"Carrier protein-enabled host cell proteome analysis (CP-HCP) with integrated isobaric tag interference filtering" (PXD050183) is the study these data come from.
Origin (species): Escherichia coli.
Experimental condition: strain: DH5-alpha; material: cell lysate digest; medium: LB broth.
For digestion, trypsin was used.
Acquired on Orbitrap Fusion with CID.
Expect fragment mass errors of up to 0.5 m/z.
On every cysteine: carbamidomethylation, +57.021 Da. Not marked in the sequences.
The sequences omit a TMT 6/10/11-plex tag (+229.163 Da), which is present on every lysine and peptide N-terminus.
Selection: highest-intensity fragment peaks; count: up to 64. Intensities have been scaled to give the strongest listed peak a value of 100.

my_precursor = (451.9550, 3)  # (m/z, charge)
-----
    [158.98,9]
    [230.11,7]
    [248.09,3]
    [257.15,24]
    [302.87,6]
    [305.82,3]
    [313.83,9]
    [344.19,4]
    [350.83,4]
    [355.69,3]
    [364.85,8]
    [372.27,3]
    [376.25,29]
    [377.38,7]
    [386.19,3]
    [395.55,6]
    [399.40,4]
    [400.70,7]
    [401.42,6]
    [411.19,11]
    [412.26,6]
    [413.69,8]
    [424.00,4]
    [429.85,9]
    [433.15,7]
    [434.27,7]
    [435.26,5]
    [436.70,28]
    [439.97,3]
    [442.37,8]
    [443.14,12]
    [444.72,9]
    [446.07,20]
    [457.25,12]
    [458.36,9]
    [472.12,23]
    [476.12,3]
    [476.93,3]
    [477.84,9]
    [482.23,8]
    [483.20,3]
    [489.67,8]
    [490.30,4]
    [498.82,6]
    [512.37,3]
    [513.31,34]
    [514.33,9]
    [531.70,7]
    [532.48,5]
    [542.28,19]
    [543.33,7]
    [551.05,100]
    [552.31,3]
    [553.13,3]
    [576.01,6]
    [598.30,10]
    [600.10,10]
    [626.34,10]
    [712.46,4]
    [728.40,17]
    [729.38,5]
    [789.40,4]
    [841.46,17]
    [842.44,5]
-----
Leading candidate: VNVWLHK
Posterior probability: 95%
Modifications: only the fixed ones
Monoisotopic mass: 1352.8334 Da
Error: +7.2 ppm
Backbone bonds with an ion: 5 of 6
Source protein: Ribosomal RNA large subunit methyltransferase K/L (rlmL, Q8XDB2)
Residues: 139-145
Residues the ladder does not order: V1-N2
Ions assigned:
* 513.31 = y2
* 376.25 = y1
* 257.15 = y2++
* 446.07 = precursor-H2O+++
* 542.28 = b3
* 728.40 = b4
* 841.46 = b5
* 443.14 = b2
* 626.34 = y3
* 313.83 = y3++
* 158.98 = Imm-W
* 364.85 = b4++
* 543.33 = b3 13C
* 377.38 = y1 13C
* 842.44 = b5 13C
* 729.38 = b4 13C